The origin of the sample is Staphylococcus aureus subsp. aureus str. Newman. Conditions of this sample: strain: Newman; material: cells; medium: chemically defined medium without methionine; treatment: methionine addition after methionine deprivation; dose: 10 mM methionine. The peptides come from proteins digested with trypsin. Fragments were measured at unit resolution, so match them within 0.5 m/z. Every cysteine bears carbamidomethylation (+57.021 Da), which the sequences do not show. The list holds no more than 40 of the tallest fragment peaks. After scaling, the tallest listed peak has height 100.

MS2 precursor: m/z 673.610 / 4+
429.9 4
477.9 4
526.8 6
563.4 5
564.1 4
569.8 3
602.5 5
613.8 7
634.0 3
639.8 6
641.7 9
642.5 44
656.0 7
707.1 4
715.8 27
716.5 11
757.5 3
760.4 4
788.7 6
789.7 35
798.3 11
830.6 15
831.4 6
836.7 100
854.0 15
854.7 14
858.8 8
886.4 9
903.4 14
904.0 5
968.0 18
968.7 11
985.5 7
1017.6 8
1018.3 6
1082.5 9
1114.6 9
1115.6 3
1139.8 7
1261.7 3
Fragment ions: 429.9 (y(7)^2+); 477.9 (y(12)^3+); 563.4 (y(9)^2+); 642.5 (y(11)^2+); 707.1 (y(12)-18^2+); 715.8 (y(12)^2+ or y(18)-18^3+); 757.5 (b(7)); 760.4 (y(19)^3+); 789.7 (y(13)^2+); 798.3 (y(20)^3+); 830.6 (y(21)-18^3+); 836.7 (y(21)^3+); 854.0 (y(14)^2+); 858.8 (y(7)); 886.4 (b(8)); 903.4 (y(15)^2+); 968.0 (y(16)^2+); 985.5 (b(9)); 1017.6 (y(17)^2+); 1082.5 (y(18)^2+); 1114.6 (b(10)); 1115.6 (b(10) M+1); 1139.8 (y(19)^2+); 1261.7 (b(11))
Potential peptides:
#1 AIDNDEVEVEFFGTMK(+8)PFILK(+8)PK(+8): 0.99
Modified residues: a heavy SILAC label on K16, a heavy SILAC label on K21 and a heavy SILAC label on K23; Molecular formula: C106[13C]18H191N21[15N]6O36S; Monoisotopic mass: 2690.4092 Da; Intensity explained: 77%; Bond coverage: 13 of 22; Observed mass: 2690.411 Da